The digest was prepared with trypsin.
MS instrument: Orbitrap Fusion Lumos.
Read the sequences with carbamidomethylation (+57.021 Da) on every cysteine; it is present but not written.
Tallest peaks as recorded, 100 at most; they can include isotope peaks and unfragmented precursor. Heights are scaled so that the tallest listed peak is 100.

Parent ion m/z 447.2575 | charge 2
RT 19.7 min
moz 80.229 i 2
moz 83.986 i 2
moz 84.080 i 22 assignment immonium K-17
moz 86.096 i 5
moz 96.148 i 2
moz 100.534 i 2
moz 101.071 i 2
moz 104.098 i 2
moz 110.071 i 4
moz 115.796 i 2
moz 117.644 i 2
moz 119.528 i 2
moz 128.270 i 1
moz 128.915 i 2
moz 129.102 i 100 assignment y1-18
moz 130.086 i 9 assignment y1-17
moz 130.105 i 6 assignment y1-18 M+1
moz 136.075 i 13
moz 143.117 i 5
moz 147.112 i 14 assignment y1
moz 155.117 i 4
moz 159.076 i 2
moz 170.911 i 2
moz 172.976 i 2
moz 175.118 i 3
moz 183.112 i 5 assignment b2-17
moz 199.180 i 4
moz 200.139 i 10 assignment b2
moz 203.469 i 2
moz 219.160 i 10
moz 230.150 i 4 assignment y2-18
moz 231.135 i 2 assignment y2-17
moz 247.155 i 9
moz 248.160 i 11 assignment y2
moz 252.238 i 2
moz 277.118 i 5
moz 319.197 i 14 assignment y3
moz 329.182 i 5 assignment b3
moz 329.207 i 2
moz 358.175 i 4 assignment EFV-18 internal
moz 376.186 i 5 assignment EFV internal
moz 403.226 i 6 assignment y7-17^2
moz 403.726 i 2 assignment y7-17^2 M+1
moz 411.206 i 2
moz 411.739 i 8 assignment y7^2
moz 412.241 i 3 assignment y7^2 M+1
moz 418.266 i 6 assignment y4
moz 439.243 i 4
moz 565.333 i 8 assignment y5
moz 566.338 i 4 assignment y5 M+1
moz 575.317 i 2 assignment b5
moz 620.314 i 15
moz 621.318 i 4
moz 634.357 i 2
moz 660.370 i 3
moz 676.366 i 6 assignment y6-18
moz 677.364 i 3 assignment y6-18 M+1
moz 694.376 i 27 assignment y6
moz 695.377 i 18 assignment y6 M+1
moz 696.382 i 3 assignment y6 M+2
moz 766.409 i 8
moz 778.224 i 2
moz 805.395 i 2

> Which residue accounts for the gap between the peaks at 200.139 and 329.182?
The distance between the peaks is 129.043, which fits the residue mass of glutamate (E), 129.043.

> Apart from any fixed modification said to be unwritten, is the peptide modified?
Negative.

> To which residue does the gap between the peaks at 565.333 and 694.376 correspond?
The interval measures 129.043 and matches glutamate (E), residue mass 129.043.

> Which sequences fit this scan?
AKEFVATK
Match confidence: confident

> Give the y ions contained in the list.
y1, y2, y3, y4, y5, y6 and y7.

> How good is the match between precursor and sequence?
Theoretical m/z 447.2582; mass error -1.5 ppm.